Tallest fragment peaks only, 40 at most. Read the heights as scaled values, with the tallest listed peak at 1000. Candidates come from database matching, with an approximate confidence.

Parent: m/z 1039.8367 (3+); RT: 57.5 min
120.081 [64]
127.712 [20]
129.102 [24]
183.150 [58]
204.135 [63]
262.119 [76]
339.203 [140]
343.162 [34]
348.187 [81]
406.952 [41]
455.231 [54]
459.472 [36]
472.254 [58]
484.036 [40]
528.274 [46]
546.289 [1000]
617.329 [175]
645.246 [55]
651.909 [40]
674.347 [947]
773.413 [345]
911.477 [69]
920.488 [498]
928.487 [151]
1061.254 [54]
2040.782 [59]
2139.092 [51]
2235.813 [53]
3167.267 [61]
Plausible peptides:
1) FNPIQTQVFNTVYNSDDNVFVGAPTGSGK as its M+1 isotope | 90%
PTMs: none
Formula: C139H206N36O46
Calculated mass: 3115.4887 Da
Share of listed intensity explained: 85%
Protein: U5 small nuclear ribonucleoprotein 200 kDa helicase (SNRNP200, O75643)
Position in protein: 1328-1356
Taxon: Homo sapiens
Residues the ladder does not order: F1-N2, P3-I4, Q5-V8, F9-V19, P24-T25, G26-S27, G28-K29
Identified fragments: 546.29 y6, 674.35 y8, 920.49 y10, 773.41 y9, 617.33 y7, 928.49 b8, 339.20 int(PIQ), 348.19 y4, 262.12 b2, 120.08 imm(F), 204.14 y2, 472.25 b4, 455.23 b4-NH3, 528.27 y6-H2O, 343.16 int(PTGS), 129.10 y1-H2O

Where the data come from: The biological source of the sample is Homo sapiens. Fragmentation by HCD.